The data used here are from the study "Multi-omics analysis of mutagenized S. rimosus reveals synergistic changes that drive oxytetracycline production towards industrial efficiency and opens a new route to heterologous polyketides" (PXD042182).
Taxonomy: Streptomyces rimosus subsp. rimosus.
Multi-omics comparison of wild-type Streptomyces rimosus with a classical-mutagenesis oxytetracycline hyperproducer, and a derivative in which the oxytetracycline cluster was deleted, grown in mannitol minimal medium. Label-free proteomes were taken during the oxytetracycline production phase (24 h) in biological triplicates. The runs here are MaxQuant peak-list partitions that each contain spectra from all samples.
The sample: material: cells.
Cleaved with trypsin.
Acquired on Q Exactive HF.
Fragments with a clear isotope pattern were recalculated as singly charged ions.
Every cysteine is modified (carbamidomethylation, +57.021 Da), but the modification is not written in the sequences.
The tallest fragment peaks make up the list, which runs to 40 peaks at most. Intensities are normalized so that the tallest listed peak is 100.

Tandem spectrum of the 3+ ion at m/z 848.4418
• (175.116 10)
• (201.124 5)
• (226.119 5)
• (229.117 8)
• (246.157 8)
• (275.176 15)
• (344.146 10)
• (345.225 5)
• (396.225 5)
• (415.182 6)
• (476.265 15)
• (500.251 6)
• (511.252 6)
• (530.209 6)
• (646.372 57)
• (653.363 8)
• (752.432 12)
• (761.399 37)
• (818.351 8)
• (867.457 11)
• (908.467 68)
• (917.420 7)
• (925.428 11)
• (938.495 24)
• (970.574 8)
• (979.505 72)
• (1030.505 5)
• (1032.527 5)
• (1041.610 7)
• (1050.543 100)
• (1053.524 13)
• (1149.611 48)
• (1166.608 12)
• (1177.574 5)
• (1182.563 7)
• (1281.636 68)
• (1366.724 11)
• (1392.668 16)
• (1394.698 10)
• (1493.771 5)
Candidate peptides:
* VEKPQAVDAIDDIVAAFDGIMVAR, probability 0.98
Modifications: none; Molecular formula: C112H183N29O36S; Theoretical neutral mass: 2542.3101 Da; Intensity explained: 80%; Bonds covered: 16 of 23; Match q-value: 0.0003; Protein match: Pyruvate kinase (pyk2, A0ABY3Z8J8); Organism: Streptomyces rimosus; Neutral mass: 2542.304 Da; Order not fixed by the main ion series: V1-E2, K3-A6, I10-D11, G19-I20, A23-R24
Explained peaks: 201.124: a2; 226.119: internal PQ; 229.117: b2; 246.157: y2; 344.146: internal IDD; 345.225: y3; 396.225: internal PQAV; 415.182: internal DAID; 476.265: y4; 511.252: internal PQAVD; 646.372: y6; 653.363: b6; 752.432: b7; 761.399: y7; 867.457: b8; 908.467: y8; 938.495: b9; 979.505: y9; 1032.527: y10-H2O; 1050.543: y10; 1149.611: y11; 1166.608: b11; 1281.636: b12